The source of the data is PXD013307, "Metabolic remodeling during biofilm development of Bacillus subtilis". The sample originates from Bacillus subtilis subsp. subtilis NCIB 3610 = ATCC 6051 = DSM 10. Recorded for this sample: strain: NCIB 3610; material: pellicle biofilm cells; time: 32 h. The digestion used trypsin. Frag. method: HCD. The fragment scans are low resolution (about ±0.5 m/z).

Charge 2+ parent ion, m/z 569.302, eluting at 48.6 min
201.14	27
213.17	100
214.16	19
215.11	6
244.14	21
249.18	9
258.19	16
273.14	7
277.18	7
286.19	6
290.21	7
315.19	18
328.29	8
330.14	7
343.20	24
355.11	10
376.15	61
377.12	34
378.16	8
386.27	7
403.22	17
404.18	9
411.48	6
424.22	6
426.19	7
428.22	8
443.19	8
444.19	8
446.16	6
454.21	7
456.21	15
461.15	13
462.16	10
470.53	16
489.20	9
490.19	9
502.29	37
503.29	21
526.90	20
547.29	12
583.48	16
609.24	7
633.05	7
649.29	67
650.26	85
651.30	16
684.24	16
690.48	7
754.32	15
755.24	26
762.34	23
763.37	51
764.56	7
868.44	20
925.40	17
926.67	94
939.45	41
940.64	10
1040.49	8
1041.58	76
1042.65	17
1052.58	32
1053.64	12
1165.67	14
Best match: PDYLFVIDR
Assignment confidence: confident
Modified residues: none | Explained intensity: 28% | Backbone bonds with an ion: 7 of 8 | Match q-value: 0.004 | From protein: Petrobactin-binding protein YclQ (yclQ, P94421) | Precursor neutral mass: 1136.589 Da | Cleavage: one end was not made by the enzyme | Residues the ladder does not order: D8-R9
Fragment assignments:
213.17  b2
273.14  y2-NH3
290.21  y2
376.15  b3
386.27  y3-NH3
403.22  y3
454.21  y7-H2O^2
489.20  b4
502.29  y4
649.29  y5
762.34  y6
925.40  y7
1040.49  y8